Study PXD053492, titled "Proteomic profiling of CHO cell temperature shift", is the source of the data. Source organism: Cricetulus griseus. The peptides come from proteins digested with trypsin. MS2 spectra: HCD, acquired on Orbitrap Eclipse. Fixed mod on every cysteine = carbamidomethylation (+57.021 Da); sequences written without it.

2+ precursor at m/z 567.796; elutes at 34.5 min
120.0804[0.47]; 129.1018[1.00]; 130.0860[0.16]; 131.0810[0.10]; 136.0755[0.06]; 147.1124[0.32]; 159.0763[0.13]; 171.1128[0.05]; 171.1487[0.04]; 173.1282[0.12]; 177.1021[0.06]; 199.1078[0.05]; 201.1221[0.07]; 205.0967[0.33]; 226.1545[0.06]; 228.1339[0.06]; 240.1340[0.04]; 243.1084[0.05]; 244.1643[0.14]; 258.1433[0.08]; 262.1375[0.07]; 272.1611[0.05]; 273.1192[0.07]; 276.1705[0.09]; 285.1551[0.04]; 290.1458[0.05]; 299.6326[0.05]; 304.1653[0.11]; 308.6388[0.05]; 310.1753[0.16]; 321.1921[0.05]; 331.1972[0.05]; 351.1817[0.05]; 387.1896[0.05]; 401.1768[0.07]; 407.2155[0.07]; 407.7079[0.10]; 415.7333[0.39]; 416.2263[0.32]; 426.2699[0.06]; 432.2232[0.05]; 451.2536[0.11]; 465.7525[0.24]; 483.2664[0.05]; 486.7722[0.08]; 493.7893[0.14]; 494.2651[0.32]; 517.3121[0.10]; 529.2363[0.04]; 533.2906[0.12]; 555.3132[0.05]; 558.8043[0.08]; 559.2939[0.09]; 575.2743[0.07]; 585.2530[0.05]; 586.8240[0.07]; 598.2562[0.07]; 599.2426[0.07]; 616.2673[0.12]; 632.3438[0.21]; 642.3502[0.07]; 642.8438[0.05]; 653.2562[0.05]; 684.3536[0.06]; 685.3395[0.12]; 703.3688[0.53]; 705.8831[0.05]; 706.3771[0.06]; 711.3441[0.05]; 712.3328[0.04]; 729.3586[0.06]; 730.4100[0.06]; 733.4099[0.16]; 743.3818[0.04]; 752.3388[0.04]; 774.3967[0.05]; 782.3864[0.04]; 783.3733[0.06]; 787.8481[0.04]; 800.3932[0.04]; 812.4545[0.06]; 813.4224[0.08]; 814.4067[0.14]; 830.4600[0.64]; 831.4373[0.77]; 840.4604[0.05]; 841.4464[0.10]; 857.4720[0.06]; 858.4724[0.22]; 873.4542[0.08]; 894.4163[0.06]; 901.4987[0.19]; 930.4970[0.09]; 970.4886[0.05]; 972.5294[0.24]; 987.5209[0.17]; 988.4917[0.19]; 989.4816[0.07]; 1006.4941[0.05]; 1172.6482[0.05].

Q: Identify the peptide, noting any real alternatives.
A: FGVQADRVDK
Reliability: high, 99%

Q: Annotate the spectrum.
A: 120.0804 imm. F, 129.1018 y1-H2O+, 130.0860 y1-NH3+, 147.1124 y1+, 177.1021 a2+, 205.0967 b2+, 228.1339 internal VQ, 262.1375 y2+, 276.1705 a3+, 285.1551 internal GVQ, 304.1653 b3+, 407.2155 y7-H2O++, 407.7079 y7-NH3++, 416.2263 y7++, 432.2232 b4+, 465.7525 y8++, 494.2651 y9++, 517.3121 y4+, 558.8043 precursor-H2O++, 559.2939 precursor-NH3++, 632.3438 y5+, 703.3688 y6+, 774.3967 b7+, 813.4224 y7-H2O+, 814.4067 y7-NH3+, 831.4373 y7+, 873.4542 b8+, 930.4970 y8+, 970.4886 b9-H2O+, 987.5209 y9+, 988.4917 b9+

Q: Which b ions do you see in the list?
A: b2, b3, b4, b7, b8 and b9.

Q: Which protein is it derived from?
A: Src substrate cortactin (Cttn, G3HQ69), residues 162 to 171.